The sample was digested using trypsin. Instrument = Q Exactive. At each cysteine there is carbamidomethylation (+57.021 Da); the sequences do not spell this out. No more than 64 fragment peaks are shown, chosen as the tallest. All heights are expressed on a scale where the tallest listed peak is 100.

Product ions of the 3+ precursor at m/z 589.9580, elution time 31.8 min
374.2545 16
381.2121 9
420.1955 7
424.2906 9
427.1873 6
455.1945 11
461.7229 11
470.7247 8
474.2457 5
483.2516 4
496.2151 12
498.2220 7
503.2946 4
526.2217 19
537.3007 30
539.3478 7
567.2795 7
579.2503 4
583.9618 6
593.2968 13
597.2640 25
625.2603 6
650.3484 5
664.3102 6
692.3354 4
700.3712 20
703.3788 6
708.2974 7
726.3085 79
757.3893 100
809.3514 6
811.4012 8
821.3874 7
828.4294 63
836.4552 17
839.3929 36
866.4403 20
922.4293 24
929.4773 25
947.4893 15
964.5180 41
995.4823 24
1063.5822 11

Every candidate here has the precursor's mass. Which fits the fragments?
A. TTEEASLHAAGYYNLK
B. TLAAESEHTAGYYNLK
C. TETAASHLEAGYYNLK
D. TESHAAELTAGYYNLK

D
Matched b and y ions per candidate: 5 for A, 8 for B, 6 for C and 12 for D.

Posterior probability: 0.99
Fragment matches: y(6) (757.3893); b(7) (726.3085); y(7) (828.4294); b(8) (839.3929); y(4) (537.3007); b(6) (597.2640); y(8) (929.4773); b(9)-H2O (922.4293); y(5) (700.3712); b(5) (526.2217); b(4) (455.1945); b(9)-H2O^2+ (461.7229); b(9)^2+ (470.7247); y(7)-NH3 (811.4012); b(7)-H2O (708.2974); b(8)-H2O (821.3874); b(8)^2+ (420.1955); prec-H2O^3+ (583.9618); b(6)-H2O (579.2503)